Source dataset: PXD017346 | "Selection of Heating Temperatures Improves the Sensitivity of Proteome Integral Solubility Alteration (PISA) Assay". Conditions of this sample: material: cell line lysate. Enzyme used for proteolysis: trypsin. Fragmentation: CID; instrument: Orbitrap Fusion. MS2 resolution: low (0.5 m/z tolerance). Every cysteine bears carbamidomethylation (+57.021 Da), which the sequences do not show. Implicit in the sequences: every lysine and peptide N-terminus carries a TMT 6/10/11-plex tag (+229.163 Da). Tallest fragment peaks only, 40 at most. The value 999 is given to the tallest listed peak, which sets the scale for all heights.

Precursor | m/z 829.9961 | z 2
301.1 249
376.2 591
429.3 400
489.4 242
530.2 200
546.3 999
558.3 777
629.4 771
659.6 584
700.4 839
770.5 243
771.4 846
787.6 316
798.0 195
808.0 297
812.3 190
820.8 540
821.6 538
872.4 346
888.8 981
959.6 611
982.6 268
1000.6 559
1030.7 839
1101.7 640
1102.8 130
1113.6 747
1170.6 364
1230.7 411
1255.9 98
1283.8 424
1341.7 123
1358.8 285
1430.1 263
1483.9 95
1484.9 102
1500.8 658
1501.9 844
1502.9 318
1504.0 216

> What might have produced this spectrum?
{"AQEAAATQLGLK": "confident, 99%"}

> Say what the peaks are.
301.1: b1, 376.2: y1, 429.3: b2, 489.4: y2, 530.2: a3, 546.3: y3, 558.3: b3, 629.4: b4, 659.6: y4, 700.4: b5, 770.5: y5-17, 771.4: b6, 787.6: y5, 820.8: prec-18^2+, 872.4: b7, 959.6: y7, 982.6: b8-18, 1000.6: b8, 1030.7: y8, 1101.7: y9, 1102.8: y9 isotope, 1113.6: b9, 1170.6: b10, 1230.7: y10, 1283.8: b11, 1341.7: y11-17, 1358.8: y11

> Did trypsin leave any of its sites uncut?
None were missed.

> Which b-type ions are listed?
b1, b2, b3, b4, b5, b6, b7, b8, b9, b10 and b11.

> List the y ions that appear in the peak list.
y1, y2, y3, y4, y5, y7, y8, y9, y10 and y11.

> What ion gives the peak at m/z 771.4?
The ion b6 gives the peak at m/z 771.4; it corresponds to the first 6 residues (AQEAAA), charge 1+.